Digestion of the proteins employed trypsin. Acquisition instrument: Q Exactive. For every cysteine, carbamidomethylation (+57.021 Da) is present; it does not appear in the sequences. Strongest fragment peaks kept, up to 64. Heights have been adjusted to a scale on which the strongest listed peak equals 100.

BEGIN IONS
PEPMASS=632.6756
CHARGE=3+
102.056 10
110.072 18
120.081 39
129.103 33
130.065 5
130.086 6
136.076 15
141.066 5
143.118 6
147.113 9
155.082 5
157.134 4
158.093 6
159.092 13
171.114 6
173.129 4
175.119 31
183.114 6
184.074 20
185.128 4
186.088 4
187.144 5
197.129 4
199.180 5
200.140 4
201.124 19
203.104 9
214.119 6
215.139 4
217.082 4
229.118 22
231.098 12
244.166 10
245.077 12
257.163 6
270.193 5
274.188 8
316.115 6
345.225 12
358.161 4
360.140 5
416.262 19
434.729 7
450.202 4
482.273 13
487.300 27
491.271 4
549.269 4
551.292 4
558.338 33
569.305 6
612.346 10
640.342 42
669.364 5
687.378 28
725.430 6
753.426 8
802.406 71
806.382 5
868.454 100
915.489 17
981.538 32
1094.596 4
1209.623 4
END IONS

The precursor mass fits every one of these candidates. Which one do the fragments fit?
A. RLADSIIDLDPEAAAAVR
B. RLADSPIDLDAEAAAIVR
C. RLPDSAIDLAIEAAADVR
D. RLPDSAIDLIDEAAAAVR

D
Ion types: b and y; matched: 8 for A, 10 for B, 12 for C and 18 for D.

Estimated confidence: 99%
Fragment matches:
| m/z | ion |
|---|---|
| 102.056 | imm. E |
| 143.118 | internal AV-CO |
| 157.134 | internal AI-CO |
| 158.093 | y1-NH3 |
| 171.114 | internal AV |
| 175.119 | y1 |
| 185.128 | internal AI |
| 201.124 | internal ID-CO |
| 214.119 | internal AAA |
| 217.082 | internal DE-CO |
| 229.118 | internal ID |
| 245.077 | internal DE |
| 257.163 | y2-NH3 |
| 270.193 | b2 |
| 274.188 | y2 |
| 316.115 | internal DEA |
| 345.225 | y3 |
| 358.161 | internal IDE |
| 416.262 | y4 |
| 434.729 | b8²⁺ |
| 482.273 | b4 |
| 487.300 | y5 |
| 491.271 | b9²⁺ |
| 551.292 | b5-H2O |
| 558.338 | y6 |
| 569.305 | b5 |
| 612.346 | a6 |
| 640.342 | b6 |
| 669.364 | y7-H2O |
| 687.378 | y7 |
| 725.430 | a7 |
| 753.426 | b7 |
| 802.406 | y8 |
| 868.454 | b8 |
| 915.489 | y9 |
| 981.538 | b9 |